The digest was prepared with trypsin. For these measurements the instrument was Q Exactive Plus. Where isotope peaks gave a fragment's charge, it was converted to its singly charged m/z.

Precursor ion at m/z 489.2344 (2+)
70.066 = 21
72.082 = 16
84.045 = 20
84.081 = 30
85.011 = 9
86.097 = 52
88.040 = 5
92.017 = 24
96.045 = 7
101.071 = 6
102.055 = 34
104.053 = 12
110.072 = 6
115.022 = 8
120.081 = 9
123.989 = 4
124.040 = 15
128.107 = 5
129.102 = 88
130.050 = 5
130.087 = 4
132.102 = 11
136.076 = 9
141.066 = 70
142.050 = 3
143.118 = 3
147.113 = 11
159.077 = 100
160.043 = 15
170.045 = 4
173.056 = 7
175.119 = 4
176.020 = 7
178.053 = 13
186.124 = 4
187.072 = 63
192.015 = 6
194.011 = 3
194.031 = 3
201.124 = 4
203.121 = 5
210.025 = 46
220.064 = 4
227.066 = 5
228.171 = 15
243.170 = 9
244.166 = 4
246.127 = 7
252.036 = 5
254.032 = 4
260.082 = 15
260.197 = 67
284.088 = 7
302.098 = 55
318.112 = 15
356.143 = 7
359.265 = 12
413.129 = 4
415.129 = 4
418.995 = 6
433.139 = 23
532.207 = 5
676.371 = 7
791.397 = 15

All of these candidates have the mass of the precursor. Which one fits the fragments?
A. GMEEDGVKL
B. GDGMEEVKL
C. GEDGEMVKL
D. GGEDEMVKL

It is C, GEDGEMVKL.

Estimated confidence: 98%
Annotated peaks: 72.08: imm. V, 84.05: imm. E-H2O, 84.08: imm. K-NH3, 86.10: imm. L/I, 88.04: imm. D, 102.06: imm. E, 104.05: imm. M, 132.10: y1, 159.08: a2, 187.07: b2, 243.17: y2-NH3, 260.20: y2, 284.09: b3-H2O, 302.10: b3, 318.11: internal GEM, 359.27: y3, 433.14: internal DGEM, 676.37: y6, 791.40: y7